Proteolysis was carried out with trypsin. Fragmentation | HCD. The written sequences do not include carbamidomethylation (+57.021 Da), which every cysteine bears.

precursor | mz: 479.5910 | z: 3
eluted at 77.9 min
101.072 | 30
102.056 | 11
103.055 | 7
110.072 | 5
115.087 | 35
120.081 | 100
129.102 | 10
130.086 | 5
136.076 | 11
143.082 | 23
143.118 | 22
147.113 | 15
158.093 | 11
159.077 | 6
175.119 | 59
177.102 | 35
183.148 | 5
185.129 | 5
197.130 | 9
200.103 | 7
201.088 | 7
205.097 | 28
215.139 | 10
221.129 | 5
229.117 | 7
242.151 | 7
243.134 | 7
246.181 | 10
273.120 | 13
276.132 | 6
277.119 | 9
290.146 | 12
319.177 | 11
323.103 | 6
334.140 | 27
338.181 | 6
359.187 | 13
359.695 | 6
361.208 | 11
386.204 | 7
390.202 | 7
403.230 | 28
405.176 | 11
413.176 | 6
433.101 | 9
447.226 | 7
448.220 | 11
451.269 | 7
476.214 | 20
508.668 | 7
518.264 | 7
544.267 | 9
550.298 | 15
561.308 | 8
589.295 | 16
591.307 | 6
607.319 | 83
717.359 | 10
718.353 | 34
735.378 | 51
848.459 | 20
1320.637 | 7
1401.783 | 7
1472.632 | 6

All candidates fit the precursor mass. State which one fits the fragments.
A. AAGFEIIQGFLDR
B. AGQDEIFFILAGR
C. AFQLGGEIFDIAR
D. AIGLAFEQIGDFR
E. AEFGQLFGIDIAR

Answer: A (AAGFEIIQGFLDR).

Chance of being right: 99%
Matched peaks: {"imm Q": 101.07, "imm E": 102.06, "a2": 115.09, "imm F": 120.08, "b2": 143.08, "y1-NH3": 158.09, "y1": 175.12, "internal-GF-CO": 177.10, "b3": 200.10, "internal-GF": 205.10, "internal-EI-CO": 215.14, "internal-LD": 229.12, "internal-IQ": 242.15, "internal-EI": 243.13, "y2-NH3": 273.12, "internal-AGF": 276.13, "internal-FE": 277.12, "y2": 290.15, "internal-GFE": 334.14, "y6-H2O(2+)": 359.19, "y3-NH3": 386.20, "internal-FEI": 390.20, "y3": 403.23, "internal-AGFE": 405.18, "internal-GFEI": 447.23, "a5": 448.22, "b5": 476.21, "y4": 550.30, "b6": 589.30, "y5": 607.32, "y6-NH3": 718.35, "y6": 735.38, "y7": 848.46}